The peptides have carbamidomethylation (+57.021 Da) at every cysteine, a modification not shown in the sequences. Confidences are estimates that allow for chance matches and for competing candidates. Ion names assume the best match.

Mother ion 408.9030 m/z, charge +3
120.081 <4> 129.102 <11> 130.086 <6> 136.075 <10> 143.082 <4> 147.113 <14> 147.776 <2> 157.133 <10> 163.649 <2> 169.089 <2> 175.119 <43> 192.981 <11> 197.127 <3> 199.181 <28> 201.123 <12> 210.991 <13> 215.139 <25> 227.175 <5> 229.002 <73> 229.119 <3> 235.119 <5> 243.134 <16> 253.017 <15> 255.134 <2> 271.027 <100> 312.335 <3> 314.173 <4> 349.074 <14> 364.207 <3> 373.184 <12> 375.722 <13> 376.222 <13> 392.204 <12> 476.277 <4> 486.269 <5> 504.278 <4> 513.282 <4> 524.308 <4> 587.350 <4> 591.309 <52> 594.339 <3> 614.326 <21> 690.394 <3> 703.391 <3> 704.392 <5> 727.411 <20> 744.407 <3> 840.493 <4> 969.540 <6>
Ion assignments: y1 +K 147.113, y4 +SAA 376.222, y5 +H 513.282, y6 +T 614.326, y7 +L 727.411, y7++ 364.207, y8 +I 840.493, y9 +E 969.540, b2 +AA 143.082, b10++ 504.278, y1-H2O 129.102, y1-NH3 130.086, y2-NH3 201.123
Possible peptides:
1) AAIEILTHSAAK 99%
Calculated monoisotopic mass: 1223.6874 Da | Intensity explained: 19% | Bonds covered: 9 of 11 | Source protein: N-acetylneuraminate 9-O-acetyltransferase (LOC113498029, A0A7E5W058) | Protein positions: 248-259 | Neutral mass: 1223.687 Da | Residues whose order the peaks leave open: S9-A10

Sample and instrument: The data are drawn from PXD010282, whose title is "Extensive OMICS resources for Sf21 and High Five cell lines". The study covers Spodoptera frugiperda and Trichoplusia ni. Recorded for this sample: strain: High Five; material: cells; extract: tryptic peptides, high pH reversed-phase prefractionated; method: MaxQuant Andromeda peak list, HCD FTMS. The digesting enzyme was trypsin. Note that fragments of known charge are reported as if singly charged.